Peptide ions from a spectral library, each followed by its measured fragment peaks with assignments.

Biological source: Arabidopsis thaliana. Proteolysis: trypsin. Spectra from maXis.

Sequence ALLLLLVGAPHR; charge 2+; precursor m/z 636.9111
223.177|42 227.174|56 [int LL]
240.157|33 249.161|211
253.190|95 277.150|33
294.144|28 298.211|275 [b3]
303.067|33 322.246|33
328.175|27 332.122|32
340.257|69 [int LLL] 343.164|28
366.275|77 374.288|28
382.194|29 383.300|130 [a4]
392.203|103 [y3-NH3] 400.190|27
402.251|67 409.228|168 [y3]
411.297|328 [b4] 429.771|32
437.250|41 443.212|31
451.365|27 461.159|36
472.610|33 479.358|57
480.264|62 [y4] 496.386|56 [a5]
503.274|34 510.364|84
516.259|33 524.376|66 [b5]
532.292|30 537.289|688 [y5]
549.312|371 619.324|29 [y6-NH3]
639.300|43 665.346|70
688.405|32 710.376|49
749.440|493 [y7] 760.370|47
763.403|124 790.405|31
820.429|458 862.526|461 [y8]
889.451|29 894.479|35
935.459|100 946.430|30
974.464|34 975.444|44
975.607|231 [y9] 976.467|35
992.478|1000 995.497|32
998.521|60 1088.689|74 [y10]
1091.504|57 1105.561|67
ID confidence: 99%

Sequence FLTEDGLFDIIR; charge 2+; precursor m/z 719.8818
233.166|224 [a2] 251.098|114
272.178|123 315.179|149
330.179|130 343.158|111
345.178|120 347.118|140
354.178|120 354.223|131
360.137|162 376.185|145 [int LFD]
401.285|275 [y3] 452.749|114
464.233|115 471.196|145
471.265|112 500.178|128
513.242|176 516.313|152 [y4]
517.255|117 572.296|113
580.794|189 [y10-H2O 2+] 582.292|120
592.286|366 601.325|169
618.266|131 633.289|212
647.292|118 651.323|155
656.414|152 663.383|538 [y5]
666.375|116 700.364|157
717.407|146 736.371|144
739.353|535 745.304|128
771.358|143 774.313|121
780.373|218 803.493|243
819.480|119 821.423|123
825.447|113 833.481|880 [y7]
847.420|138 849.441|114
852.444|321 860.377|221
866.545|227 867.367|132
928.457|125 948.520|792 [y8]
952.378|141 987.485|118
996.450|116 1032.480|144
1037.523|478 1077.554|588 [y9]
1121.544|168 1136.587|136
1178.607|1000 [y10] 1188.586|155
ID confidence: 99%